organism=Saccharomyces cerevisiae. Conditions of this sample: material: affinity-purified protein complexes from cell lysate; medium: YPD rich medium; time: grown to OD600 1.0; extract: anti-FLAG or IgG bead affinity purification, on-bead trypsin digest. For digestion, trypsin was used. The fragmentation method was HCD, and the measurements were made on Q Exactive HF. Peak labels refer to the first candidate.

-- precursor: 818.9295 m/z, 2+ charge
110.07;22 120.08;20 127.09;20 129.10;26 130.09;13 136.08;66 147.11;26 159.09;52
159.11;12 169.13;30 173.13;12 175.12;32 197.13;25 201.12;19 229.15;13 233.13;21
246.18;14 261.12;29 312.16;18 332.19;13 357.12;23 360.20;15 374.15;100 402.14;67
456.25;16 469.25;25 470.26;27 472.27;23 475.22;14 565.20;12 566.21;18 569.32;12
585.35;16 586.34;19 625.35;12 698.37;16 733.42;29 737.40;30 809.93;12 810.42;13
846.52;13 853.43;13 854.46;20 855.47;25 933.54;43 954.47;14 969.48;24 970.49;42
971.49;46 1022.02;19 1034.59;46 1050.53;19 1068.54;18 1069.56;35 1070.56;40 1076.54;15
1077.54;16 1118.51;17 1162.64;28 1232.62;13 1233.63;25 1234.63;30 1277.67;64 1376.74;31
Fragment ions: 175.12 is y1, 733.42 is y7, 933.54 is y9, 1034.59 is y10, 1162.64 is y11, 1277.67 is y12, 1376.74 is y13, 737.40 is y14^2+, 261.12 is b2, 360.20 is b3, 475.22 is b4, 1118.51 is b11-17, 233.13 is a2, 332.19 is a3, 809.93 is precursor-18^2+, 810.42 is precursor-17^2+, 312.16 is PVD internal, 136.08 is imm Y
Suggested sequence: YPVDQTSLSSGTLIR
Certainty: very strong
Matched intensity: 32%
Bonds covered: 8 of 14
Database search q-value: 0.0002
Source protein: Putative glucokinase-2 (EMI2, Q04409)
Protein positions: 166-180
Species: Saccharomyces cerevisiae
Measured neutral mass: 1635.844 Da